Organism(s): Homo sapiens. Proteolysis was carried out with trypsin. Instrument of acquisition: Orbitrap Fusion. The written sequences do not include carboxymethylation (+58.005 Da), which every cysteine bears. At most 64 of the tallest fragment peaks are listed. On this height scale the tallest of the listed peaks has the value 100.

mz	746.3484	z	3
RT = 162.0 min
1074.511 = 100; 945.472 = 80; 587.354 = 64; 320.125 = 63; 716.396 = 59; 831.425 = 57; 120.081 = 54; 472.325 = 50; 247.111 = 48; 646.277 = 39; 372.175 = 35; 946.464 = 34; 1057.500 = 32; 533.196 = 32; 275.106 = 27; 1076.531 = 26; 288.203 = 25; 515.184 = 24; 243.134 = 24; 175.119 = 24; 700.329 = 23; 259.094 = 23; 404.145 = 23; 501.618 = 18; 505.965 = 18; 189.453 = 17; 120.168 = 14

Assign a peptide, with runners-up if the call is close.
CLEELVFGDVENDEDALLR (prob. 0.99)

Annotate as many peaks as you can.
175.119	y1
288.203	y2
472.325	y4
587.354	y5
716.396	y6
831.425	y7
945.472	y8
1074.511	y9
275.106	b2
404.145	b3
533.196	b4
646.277	b5
1057.500	y9-NH3
515.184	b4-H2O
247.111	a2
243.134	internal LE
259.094	internal EE
320.125	internal FGD
372.175	internal LEE
120.081	F immonium

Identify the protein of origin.
U3 small nucleolar RNA-associated protein 18 homolog (UTP18, Q9Y5J1), residues 90 to 108.

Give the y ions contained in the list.
y1, y2, y4, y5, y6, y7, y8 and y9.